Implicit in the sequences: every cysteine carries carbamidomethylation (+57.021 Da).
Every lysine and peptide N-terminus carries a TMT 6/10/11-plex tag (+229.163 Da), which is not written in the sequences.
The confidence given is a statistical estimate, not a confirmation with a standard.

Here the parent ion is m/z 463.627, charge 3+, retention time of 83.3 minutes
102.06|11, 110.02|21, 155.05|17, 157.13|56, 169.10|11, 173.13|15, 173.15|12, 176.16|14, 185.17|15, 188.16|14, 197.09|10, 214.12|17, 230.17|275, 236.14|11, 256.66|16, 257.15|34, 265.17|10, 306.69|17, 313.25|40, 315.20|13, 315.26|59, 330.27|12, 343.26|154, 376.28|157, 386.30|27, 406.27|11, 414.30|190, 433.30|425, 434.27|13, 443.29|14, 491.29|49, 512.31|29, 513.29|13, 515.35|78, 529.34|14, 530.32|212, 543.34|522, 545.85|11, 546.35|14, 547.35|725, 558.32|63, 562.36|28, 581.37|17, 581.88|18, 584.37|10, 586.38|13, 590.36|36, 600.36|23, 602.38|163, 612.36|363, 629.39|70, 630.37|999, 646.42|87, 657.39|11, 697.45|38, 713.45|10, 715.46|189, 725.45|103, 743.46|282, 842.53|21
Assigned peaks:
  376.28 y1+
  433.30 y2+
  547.35 y3+
  646.42 y4+
  343.26 b1+
  414.30 b2+
  543.34 b3+
  630.37 b4+
  743.46 b5+
  842.53 b6+
  529.34 y3-H2O+
  530.32 y3-NH3+
  629.39 y4-NH3+
  315.20 y4-NH3++
  612.36 b4-H2O+
  725.45 b5-H2O+
  315.26 a1+
  386.30 a2+
  515.35 a3+
  602.38 a4+
  715.46 a5+
  214.12 int. VN
  102.06 immonium E
  230.17 tag ion
Proposed sequence: LAESLVNGK, very high, 99%
Elemental formula: C56[13C]8H111N13[15N]2O18
Calculated mass: 1387.8441 Da
Observed mass: 1387.859 Da
Order taken from the database: none

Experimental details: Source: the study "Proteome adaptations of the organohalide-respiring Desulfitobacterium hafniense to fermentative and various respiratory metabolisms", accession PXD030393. Material from Desulfitobacterium hafniense DCB-2 was analysed. Conditions of this sample: strain: DCB-2; material: cells; extract: OFF-Gel peptide fraction; fraction: 07. Proteins were subjected to digestion with trypsin. Fragment spectra were generated by HCD and measured on Orbitrap Fusion Lumos.